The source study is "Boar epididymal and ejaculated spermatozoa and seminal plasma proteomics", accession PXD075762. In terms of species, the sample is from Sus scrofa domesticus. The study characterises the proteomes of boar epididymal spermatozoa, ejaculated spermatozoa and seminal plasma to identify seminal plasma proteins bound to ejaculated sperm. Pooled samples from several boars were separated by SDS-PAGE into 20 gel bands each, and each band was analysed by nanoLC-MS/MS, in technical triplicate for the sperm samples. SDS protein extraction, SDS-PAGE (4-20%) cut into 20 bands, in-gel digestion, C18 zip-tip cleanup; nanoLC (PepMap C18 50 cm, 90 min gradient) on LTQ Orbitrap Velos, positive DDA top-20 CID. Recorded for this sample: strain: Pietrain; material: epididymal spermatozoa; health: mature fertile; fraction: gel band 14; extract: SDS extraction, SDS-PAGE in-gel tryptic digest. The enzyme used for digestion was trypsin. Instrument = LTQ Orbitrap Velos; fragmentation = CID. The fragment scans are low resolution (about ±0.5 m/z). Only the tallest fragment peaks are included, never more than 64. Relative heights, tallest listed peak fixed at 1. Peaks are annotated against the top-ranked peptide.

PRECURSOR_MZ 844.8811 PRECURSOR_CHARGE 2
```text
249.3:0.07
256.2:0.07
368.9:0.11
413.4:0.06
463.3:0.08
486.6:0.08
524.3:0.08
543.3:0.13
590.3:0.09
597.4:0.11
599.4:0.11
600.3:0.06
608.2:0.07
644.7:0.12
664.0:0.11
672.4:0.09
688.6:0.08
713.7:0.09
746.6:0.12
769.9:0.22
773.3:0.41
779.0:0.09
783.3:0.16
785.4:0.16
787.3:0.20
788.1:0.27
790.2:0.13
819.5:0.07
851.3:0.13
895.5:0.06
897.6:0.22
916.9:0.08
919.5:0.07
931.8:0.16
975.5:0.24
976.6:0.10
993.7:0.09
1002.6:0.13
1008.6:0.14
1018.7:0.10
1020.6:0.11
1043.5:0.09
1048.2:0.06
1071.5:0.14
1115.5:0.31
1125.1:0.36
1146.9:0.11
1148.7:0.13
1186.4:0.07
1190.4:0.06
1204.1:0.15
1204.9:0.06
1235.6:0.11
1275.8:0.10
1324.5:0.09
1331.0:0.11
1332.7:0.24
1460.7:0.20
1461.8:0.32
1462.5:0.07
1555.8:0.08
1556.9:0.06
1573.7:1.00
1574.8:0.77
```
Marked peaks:
543.3,b(4)
599.4,y(5)
773.3,b(6)
975.5,b(8)
976.6,b(8) 13C
1275.8,y(11)
1460.7,b(12)
1555.8,b(13)-H2O
1556.9,b(13)-H2O 13C
1573.7,b(13)
1574.8,b(13) 13C
Best candidate: SYYETETTDLQELP [almost certain]
Modified residues: none
Monoisotopic mass: 1687.7465 Da
Bond coverage: 7 of 13
Observed mass: 1687.748 Da
Residues the ladder does not order: S1-Y3, T5-E6, L10-E12